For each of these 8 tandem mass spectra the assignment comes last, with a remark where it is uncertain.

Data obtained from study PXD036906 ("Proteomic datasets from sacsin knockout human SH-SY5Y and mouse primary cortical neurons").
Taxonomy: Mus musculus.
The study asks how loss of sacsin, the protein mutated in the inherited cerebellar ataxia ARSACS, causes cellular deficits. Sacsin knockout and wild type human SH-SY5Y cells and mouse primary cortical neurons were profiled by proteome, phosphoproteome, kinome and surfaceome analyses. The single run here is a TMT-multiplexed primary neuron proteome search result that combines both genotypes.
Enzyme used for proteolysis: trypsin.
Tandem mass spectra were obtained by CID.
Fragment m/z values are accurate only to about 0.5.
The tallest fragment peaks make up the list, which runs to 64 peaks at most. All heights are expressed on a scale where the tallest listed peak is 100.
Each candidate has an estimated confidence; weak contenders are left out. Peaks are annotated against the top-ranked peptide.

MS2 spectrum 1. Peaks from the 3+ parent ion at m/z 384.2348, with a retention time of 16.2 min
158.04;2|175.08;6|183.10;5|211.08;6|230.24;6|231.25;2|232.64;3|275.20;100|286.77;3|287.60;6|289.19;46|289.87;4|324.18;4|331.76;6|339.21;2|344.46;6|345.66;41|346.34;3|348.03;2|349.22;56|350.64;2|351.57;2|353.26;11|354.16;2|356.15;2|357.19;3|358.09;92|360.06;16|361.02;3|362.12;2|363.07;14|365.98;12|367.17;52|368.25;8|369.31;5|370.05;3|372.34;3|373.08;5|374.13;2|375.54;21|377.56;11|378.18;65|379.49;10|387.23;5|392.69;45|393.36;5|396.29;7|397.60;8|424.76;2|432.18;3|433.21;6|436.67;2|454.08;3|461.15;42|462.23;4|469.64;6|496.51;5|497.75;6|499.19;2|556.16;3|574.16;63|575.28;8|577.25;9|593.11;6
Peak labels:
175.08: y1
287.60: y5 2+
289.19: b3 2+
345.66: b4 2+
360.06: y3
361.02: y3 M+1
367.17: b1
368.25: b1 M+1
378.18: precursor-H2O 3+
392.69: y7 2+
461.15: y4
462.23: y4 M+1
574.16: y5
575.28: y5 M+1
577.25: b3
Likeliest peptide: [+229.1629]-HPLLTGQR (99%)
Molecular formula: C48[13C]4H88N15[15N]O13; Monoisotopic mass: 1149.6821 Da; Intensity explained: 46%; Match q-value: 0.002; Protein's organism: Mus musculus; Termini: one end was not made by the enzyme; Order taken from the database: P2-L3, G6-Q7

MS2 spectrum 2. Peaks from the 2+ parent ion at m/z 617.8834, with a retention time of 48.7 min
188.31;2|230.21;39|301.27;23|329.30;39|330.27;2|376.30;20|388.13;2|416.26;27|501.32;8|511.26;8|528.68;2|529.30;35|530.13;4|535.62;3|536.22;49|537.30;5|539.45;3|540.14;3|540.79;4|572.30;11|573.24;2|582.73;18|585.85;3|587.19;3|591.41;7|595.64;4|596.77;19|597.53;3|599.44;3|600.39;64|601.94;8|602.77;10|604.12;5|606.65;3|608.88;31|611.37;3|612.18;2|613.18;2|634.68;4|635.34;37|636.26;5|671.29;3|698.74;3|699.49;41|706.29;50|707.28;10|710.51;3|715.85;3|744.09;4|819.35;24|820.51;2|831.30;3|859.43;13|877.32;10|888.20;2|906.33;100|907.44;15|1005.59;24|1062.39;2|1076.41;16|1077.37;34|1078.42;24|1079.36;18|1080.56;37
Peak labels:
301.27: a1
329.30: b1
376.30: y1
388.13: a2
416.26: b2
501.32: a3
511.26: b3-H2O
529.30: b3
530.13: b3 M+1
536.22: y2
537.30: y2 M+1
572.30: a4
600.39: b4
608.88: precursor-H2O 2+
635.34: y3
636.26: y3 M+1
699.49: b5
706.29: y4
707.28: y4 M+1
819.35: y5
820.51: y5 M+1
859.43: b6
906.33: y6
907.44: y6 M+1
Likeliest peptide: [+229.1629]-VSLAVC[+57.0215]K[+229.1629] (99%)
Molecular formula: C49[13C]8H101N11[15N]2O14S; Monoisotopic mass: 1233.7521 Da; Intensity explained: 64%; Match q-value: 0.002; Termini: one end was not made by the enzyme; Order taken from the database: none

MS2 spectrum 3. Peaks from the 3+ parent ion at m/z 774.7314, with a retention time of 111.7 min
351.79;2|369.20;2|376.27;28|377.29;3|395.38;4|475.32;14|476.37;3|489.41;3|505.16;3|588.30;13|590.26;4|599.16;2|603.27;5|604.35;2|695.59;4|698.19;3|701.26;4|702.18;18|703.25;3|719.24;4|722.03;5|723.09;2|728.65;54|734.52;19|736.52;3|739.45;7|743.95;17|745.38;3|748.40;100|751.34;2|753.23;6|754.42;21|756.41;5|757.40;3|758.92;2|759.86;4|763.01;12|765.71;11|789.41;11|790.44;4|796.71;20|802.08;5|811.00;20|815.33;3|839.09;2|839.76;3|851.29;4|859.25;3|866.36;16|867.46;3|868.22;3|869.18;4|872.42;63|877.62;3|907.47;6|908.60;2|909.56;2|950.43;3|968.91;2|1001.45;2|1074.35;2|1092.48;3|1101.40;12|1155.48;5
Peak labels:
376.27: y1
588.30: y3
702.18: y4 or b4-NH3
719.24: b4
728.65: y10 2+
754.42: b10 2+
811.00: b11 2+
815.33: y5
866.36: b5 or y12 2+
1001.45: y6
1092.48: b7
Likeliest peptide: [+229.1629]-FDVQFPEN[+0.9840]NWINPDK[+229.1629] (75%); [+229.1629]-FDVQFPENN[+0.9840]WINPDK[+229.1629] (20%)
Protein's organism: Mus musculus

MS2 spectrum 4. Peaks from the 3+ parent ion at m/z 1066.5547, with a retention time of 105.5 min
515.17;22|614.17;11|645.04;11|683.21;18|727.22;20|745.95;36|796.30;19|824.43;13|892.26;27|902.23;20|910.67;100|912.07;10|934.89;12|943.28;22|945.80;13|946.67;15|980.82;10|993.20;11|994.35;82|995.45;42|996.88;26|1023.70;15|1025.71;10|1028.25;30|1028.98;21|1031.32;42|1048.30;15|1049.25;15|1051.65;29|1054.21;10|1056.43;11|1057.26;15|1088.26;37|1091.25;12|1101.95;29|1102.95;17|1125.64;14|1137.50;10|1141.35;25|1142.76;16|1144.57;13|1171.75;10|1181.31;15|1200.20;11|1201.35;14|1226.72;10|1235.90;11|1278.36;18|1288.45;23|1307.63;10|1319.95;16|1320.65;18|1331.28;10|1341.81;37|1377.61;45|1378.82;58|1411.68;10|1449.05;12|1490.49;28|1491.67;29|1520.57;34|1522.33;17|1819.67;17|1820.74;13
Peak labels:
515.17: b3
614.17: b4
683.21: y3
727.22: b5
745.95: y10 2+ or y17-H2O 3+
902.23: b15 2+
910.67: y13 2+
943.28: b7
945.80: y14 2+
994.35: y6
995.45: y6 M+1
1028.25: b17 2+
1056.43: b8
1101.95: b18 2+
1141.35: y7
1201.35: b20 2+
1235.90: y19 2+
1278.36: y8
1288.45: b10-H2O
1331.28: b22 2+
1341.81: y21 2+
1377.61: b11
1449.05: y23 2+
1490.49: y10
1491.67: y10 M+1
1819.67: y13
1820.74: y13 M+1
Likeliest peptide: [+229.1629]-AVDVLSELSYAPMTPDHFPTLFC[+57.0215]K[+229.1629] picked at isotope +1 (99%)
Molecular formula: C141[13C]8H228N30[15N]2O41S2; Monoisotopic mass: 3195.6390 Da; Intensity explained: 53%; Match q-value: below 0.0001; Protein's organism: Mus musculus; Order taken from the database: V2-D3, S6-E7, S9-Y10, P12-T14, P19-T20, C23-K24

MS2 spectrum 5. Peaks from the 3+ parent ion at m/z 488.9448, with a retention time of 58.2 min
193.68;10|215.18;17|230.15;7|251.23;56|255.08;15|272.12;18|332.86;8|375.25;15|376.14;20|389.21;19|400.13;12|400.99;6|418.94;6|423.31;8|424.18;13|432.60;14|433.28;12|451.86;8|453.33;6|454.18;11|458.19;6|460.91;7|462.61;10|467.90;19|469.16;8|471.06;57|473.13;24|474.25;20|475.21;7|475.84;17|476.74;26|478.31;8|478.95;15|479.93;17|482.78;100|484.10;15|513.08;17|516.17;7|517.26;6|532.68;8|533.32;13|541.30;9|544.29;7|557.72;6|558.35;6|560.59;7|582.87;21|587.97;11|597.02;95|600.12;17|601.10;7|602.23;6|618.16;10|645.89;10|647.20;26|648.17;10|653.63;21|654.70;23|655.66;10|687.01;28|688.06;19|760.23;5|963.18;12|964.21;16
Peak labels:
193.68: b1 2+
251.23: b2 2+
272.12: y2
389.21: b4 2+
400.13: y3
432.60: b5 2+
473.13: a2 or y8-H2O 2+
484.10: b2-NH3
513.08: y4
532.68: b7 2+
597.02: b8 2+
600.12: y5
601.10: y5 M+1
647.20: b3-NH3
648.17: b3-NH3 M+1
687.01: y6
760.23: b4-NH3
963.18: y8
Likeliest peptide: [+229.1629]-RDYLSSLQPR picked at isotope +1 (99%)
Molecular formula: C61[13C]4H107N18[15N]O19; Monoisotopic mass: 1462.8095 Da; Intensity explained: 37%; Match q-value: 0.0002; Protein's organism: Mus musculus; Order taken from the database: Y3-L4, P9-R10

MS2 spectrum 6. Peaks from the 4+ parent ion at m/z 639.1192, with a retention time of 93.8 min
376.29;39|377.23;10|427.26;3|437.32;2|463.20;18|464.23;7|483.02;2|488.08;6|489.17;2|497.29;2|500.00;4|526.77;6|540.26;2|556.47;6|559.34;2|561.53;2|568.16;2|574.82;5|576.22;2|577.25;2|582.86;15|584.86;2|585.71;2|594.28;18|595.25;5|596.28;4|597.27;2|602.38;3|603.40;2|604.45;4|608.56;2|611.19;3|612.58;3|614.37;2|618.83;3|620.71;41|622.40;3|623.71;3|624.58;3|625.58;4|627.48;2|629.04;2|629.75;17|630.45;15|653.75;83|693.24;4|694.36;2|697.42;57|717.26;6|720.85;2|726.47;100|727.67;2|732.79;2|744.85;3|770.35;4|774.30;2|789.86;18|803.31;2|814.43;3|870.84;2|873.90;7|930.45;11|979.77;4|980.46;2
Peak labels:
376.29: y1
377.23: y1 M+1
463.20: y2
464.23: y2 M+1
582.86: b8 2+
594.28: y3
595.25: y3 M+1
653.75: b10 2+
693.24: y4
697.42: b11 2+
789.86: b13 2+
930.45: b16 2+
Likeliest peptide: [+229.1629]-RYAIC[+57.0215]SALAASALPALVMSK[+229.1629] picked at isotope +2 (99%)
Molecular formula: C108[13C]8H197N27[15N]2O30S2; Monoisotopic mass: 2550.4432 Da; Intensity explained: 48%; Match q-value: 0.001; Protein's organism: Mus musculus; Order taken from the database: R1-L8, A12-L13, P14-L16

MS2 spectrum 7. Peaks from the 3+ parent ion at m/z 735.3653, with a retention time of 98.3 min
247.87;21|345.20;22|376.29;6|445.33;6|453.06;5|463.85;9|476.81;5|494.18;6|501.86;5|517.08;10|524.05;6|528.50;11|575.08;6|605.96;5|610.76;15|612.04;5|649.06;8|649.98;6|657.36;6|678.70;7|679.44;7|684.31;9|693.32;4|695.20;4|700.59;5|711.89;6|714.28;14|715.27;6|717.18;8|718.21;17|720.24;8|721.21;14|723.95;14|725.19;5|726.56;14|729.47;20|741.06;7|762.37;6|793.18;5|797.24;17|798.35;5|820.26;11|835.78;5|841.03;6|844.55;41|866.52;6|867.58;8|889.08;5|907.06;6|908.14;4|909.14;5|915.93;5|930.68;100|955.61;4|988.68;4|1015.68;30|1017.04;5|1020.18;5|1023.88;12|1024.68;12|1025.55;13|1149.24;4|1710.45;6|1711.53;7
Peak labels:
247.87: y3 2+
345.20: b1
463.85: y7 2+
494.18: y3
501.86: b8-H2O 2+
517.08: b3
528.50: y8 2+
575.08: b9 2+
649.06: y10 2+ or y5-NH3
684.31: y11-NH3 2+ or y11-H2O 2+
721.21: b5
729.47: precursor-H2O 3+
762.37: y6-NH3
820.26: b6
844.55: y14 2+
930.68: y16 2+
1015.68: b16 2+
Likeliest peptide: [+229.1629]-N[+0.9840]GDGFVSLEEFLGDYRR (99%)
Molecular formula: C95[13C]4H147N24[15N]O32; Monoisotopic mass: 2203.0749 Da; Intensity explained: 49%; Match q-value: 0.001; Protein's organism: Mus musculus; Order taken from the database: G2-D3, G4-F5, S7-E9, F11-D14, Y15-R16

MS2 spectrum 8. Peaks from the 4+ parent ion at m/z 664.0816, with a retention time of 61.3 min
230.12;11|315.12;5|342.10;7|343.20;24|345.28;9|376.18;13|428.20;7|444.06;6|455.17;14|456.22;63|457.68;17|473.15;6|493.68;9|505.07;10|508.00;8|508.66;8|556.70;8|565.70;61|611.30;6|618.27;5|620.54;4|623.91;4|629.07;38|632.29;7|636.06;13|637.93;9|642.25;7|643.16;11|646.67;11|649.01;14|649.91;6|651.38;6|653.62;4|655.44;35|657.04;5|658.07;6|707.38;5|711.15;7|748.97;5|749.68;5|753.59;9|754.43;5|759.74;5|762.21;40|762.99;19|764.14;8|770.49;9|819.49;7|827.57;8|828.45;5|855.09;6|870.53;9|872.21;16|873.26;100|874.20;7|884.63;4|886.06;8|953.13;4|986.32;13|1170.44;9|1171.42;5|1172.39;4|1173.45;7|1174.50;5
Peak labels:
345.28: y3
457.68: b5 2+
508.66: y14 3+ or b6 2+
565.70: b7 2+
707.38: b10 2+
753.59: y14-H2O 2+
762.21: y14 2+
770.49: b18 3+
870.53: y16 2+
884.63: b13 2+
953.13: b14 2+
Likeliest peptide: [+229.1629]-TLHW[+31.9898]DTDPSVLQLHSDSDLGR (80%)